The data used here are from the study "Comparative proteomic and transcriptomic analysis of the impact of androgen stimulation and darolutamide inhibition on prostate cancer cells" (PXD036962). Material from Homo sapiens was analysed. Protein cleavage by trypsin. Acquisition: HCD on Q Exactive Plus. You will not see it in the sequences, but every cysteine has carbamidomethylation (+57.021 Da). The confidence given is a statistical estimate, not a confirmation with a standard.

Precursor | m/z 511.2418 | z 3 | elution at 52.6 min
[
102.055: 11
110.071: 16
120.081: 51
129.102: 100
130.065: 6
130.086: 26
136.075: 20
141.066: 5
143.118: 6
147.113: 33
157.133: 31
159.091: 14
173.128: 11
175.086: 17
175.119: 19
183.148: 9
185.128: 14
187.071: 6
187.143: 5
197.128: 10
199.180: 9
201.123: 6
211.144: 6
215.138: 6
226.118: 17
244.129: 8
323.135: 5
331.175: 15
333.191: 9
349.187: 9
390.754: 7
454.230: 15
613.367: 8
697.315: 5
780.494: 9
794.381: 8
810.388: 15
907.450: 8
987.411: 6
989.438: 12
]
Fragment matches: {"y1+ +K": 147.113, "y2+ +W(+15.99)": 349.187, "y7+": 989.438, "b2+ +IA": 185.128, "y1-H2O+": 129.102, "y1-NH3+": 130.086, "y2-H2O+": 331.175, "a2+": 157.133, "imm(F)": 120.081, "imm(Y)": 136.075, "imm(W)": 159.091}
Suggested sequence: IADDKYNDTFW(+15.99)K
Match confidence: 0.35
Observed mass: 1530.704 Da